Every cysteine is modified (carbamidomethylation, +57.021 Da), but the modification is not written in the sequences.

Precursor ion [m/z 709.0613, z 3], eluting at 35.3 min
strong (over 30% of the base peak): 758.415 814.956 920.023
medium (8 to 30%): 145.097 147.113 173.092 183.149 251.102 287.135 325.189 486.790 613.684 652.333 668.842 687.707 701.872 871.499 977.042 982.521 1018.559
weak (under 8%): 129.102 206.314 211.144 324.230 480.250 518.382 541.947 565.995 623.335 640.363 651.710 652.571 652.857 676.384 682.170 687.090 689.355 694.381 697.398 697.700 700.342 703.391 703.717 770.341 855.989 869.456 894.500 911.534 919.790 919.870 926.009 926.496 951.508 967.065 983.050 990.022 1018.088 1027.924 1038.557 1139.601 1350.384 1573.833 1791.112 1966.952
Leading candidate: TANPILLVSEDQRSVQRAK - 0.99
Modifications: none
Chemical formula: C90H157N29O30
Calculated mass: 2124.1651 Da
Precursor error: -1.4 ppm
Intensity explained: 65%
Backbone bonds with an ion: 9 of 18
Residues the ladder does not order: T1-A2, S9-D11, Q12-A18
Matched peaks:
  129.102 y1-18
  145.097 a2
  147.113 y1
  173.092 b2
  183.149 internal PI-28
  211.144 internal PI
  287.135 b3
  324.230 internal PIL
  325.189 internal NPI
  480.250 b5-17
  486.790 y8^2+
  613.684 y16^3+
  652.333 y11^2+
  701.872 y12^2+
  703.391 prec-17^3+
  758.415 y13^2+
  814.956 y14^2+
  871.499 y15^2+
  920.023 y16^2+
  977.042 y17^2+

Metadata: The specimen is from Homo sapiens. Digestion protease: trypsin. Fragmented by HCD.